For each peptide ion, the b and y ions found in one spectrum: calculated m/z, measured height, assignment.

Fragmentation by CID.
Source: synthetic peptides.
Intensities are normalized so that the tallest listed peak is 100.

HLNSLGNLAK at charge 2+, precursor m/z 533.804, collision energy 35
218.150	3	y2+
251.150	39	b2+
283.158	1	b5++
308.195	1	y6++
311.669	1	b6++
331.234	2	y3+
351.711	1	y7++
365.193	2	b3+
368.690	1	b7++
425.233	7	b8++
445.277	1	y4+
452.225	3	b4+
460.751	1	b9++
465.274	1	y9++
502.298	8	y5+
565.309	3	b5+
615.382	5	y6+
622.331	2	b6+
702.414	16	y7+
736.374	10	b7+
816.457	100	y8+
849.458	9	b8+
920.495	15	b9+
929.541	26	y9+

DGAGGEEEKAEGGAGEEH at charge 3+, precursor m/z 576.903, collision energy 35
156.077	1	y1+
173.056	6	b2+
236.095	1	y4++
244.093	11	b3+
271.614	2	y5++
285.119	4	y2+
300.125	2	y6++
301.114	7	b4+
328.635	8	y7++
358.136	2	b5+
393.157	3	y8++
414.162	3	y3+
428.675	4	y9++
437.183	4	b9++
471.183	43	y4+
472.701	14	b10++
487.178	6	b6+
492.723	6	y10++
537.223	59	b11++
542.221	19	y5+
557.244	17	y11++
565.733	18	b12++
594.244	9	b13++
599.242	24	y6+
616.221	5	b7+
621.765	26	y12++
629.763	23	b14++
656.263	73	y7+
658.273	8	b15++
686.287	20	y13++
714.797	56	y14++
722.795	4	b16++
743.308	100	y15++
745.263	11	b8+
778.827	12	y16++
785.306	10	y8+
787.316	5	b17++
807.337	1	y17++
856.343	4	y9+
873.358	6	b9+
944.396	8	b10+
984.438	1	y10+
1073.438	4	b11+
1113.481	1	y11+
1130.460	1	b12+
1187.481	1	b13+
1242.523	1	y12+
1258.518	1	b14+

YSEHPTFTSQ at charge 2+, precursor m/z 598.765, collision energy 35
234.108	49	y2+
251.103	4	b2+
335.156	20	y3+
358.156	1	b6++
380.145	2	b3+
409.196	1	y7++
431.690	1	b7++
473.717	6	y8++
482.214	20	b8++
482.225	20	y4+
517.204	76	b4+
517.233	76	y9++
525.730	10	b9++
583.272	4	y5+
614.257	2	b5+
680.325	66	y6+
715.305	23	b6+
817.384	8	y7+
862.373	65	b7+
946.427	15	y8+
963.421	100	b8+
1033.458	18	y9+
1050.453	97	b9+

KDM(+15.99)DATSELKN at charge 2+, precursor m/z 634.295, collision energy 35
244.129	8	b2+
261.156	9	y2+
289.118	1	b5++
346.185	1	y6++
374.240	16	y3+
383.158	2	b7++
391.165	3	b3+
439.217	2	y8++
447.679	2	b8++
503.282	10	y4+
504.221	5	b9++
506.192	20	b4+
568.269	25	b10++
570.248	10	y10++
577.229	47	b5+
590.314	18	y5+
678.276	8	b6+
691.362	7	y6+
762.399	20	y7+
765.308	8	b7+
877.426	8	y8+
894.351	44	b8+
1007.435	100	b9+
1024.462	14	y9+
1135.530	11	b10+
1139.489	18	y10+

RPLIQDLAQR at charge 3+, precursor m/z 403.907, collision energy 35
127.584	1	b2++
152.092	1	y2++
175.119	9	y1+
184.126	1	b3++
187.611	5	y3++
240.668	6	b4++
244.153	15	y4++
254.161	14	b2+
301.666	18	y5++
303.178	26	y2+
304.698	73	b5++
362.211	33	b6++
365.696	37	y6++
367.245	18	b3+
374.215	100	y3+
418.753	96	b7++
422.238	2	y7++
454.272	36	b8++
478.780	14	y8++
480.329	31	b4+
487.299	17	y4+
518.301	14	b9++
527.306	2	y9++
602.326	52	y5+
608.388	7	b5+
723.415	23	b6+
730.384	6	y6+
836.499	1	b7+
907.536	1	b8+

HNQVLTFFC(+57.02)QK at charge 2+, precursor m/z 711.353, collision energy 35
252.109	30	b2+
275.171	4	y2+
296.664	1	b5++
347.188	1	b6++
365.173	1	y5++
380.168	16	b3+
415.697	1	y6++
420.722	2	b7++
435.202	24	y3+
472.239	1	y7++
479.236	31	b4+
494.256	1	b8++
574.271	3	b9++
582.270	36	y4+
585.802	1	y9++
592.320	32	b5+
638.301	1	b10++
642.824	7	y10++
693.368	71	b6+
729.339	36	y5+
830.387	71	y6+
840.436	26	b7+
943.471	100	y7+
987.505	23	b8+
1042.539	68	y8+
1147.535	14	b9+
1170.598	67	y9+
1275.594	12	b10+
1284.641	49	y10+

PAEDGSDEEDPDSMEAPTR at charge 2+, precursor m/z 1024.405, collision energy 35
298.140	1	b3+
373.219	11	y3+
413.167	14	b4+
444.257	17	y4+
470.188	1	b5+
502.229	1	y9++
557.220	2	b6+
573.299	8	y5+
624.264	1	y11++
672.247	16	b7+
704.340	7	y6+
746.299	1	y13++
791.372	28	y7+
801.290	4	b8+
818.326	1	y15++
875.839	1	y16++
906.399	2	y8+
930.332	10	b9+
940.360	2	y17++
975.879	1	y18++
1003.451	100	y9+
1045.359	49	b10+
1118.478	22	y10+
1142.412	1	b11+
1247.521	12	y11+
1257.439	12	b12+
1344.471	2	b13+
1376.563	15	y12+
1475.511	2	b14+
1491.590	6	y13+
1578.622	3	y14+
1604.554	6	b15+
1635.644	14	y15+
1675.591	6	b16+
1750.671	4	y16+
1772.644	1	b17+
1873.692	1	b18+
1879.713	1	y17+
1950.750	1	y18+